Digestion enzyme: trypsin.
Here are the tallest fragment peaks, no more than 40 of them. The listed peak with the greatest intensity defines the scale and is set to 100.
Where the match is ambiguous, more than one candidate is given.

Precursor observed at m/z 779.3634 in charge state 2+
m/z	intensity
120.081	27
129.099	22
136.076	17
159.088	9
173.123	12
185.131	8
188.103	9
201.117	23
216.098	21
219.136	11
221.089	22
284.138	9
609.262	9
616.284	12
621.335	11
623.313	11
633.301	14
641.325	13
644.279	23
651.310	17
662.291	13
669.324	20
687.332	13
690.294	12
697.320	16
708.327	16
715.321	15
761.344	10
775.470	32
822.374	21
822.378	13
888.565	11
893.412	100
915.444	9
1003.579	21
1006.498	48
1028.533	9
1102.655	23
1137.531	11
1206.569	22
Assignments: 609.262 [b6], 669.324 [b13^2], 708.327 [b7], 822.374 [b8], 893.412 [b9], 1006.498 [b10], 1137.531 [b11], 1206.569 [b12-H2O]
Top hit: AHN(+0.98)GDIVNAIMSLSD (fairly confident)
Elemental formula: C64H104N18O25S
Monoisotopic mass: 1556.7141 Da
Precursor mass error: -1.2 ppm
Intensity explained: 34%
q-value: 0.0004
Precursor neutral mass: 1556.712 Da
Residues the ladder does not order: A1-I6, S12-L13, S14-D15